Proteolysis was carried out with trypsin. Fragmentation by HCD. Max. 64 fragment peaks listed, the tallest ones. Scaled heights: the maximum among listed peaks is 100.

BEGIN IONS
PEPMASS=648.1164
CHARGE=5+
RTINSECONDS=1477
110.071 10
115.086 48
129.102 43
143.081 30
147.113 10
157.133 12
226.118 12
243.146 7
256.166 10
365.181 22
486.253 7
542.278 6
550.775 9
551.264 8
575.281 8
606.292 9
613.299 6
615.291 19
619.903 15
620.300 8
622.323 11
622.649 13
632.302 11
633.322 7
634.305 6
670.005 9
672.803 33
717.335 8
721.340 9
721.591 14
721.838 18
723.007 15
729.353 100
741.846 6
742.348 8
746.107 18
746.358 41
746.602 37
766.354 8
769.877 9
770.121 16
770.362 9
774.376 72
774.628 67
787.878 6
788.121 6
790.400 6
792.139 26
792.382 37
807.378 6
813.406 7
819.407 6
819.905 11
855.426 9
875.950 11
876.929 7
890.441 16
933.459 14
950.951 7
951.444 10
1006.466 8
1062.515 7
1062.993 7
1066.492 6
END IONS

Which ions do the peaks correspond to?
147.113 (y1); 575.281 (y5); 632.302 (y6); 729.353 (y7); 365.181 (y7^2); 486.253 (y9^2); 550.775 (y10^2); 615.291 (y11^2); 672.803 (y12^2); 950.951 (y17^2); 634.305 (y17^3); 766.354 (y20^3); 143.081 (b2); 256.166 (b3); 790.400 (b14^2); 890.441 (b16^2); 670.005 (b18^3); 129.102 (y1-H2O); 606.292 (y11-H2O^2); 1006.466 (y18-NH3^2); 115.086 (a2); 110.071 (immonium H)

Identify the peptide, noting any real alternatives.
AALVQRDSVMHQKDEALDEENKPGGQQDK (confident, 99%)

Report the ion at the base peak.
m/z 729.353, ion y7, the last 7 residues (PGGQQDK), charge 1+.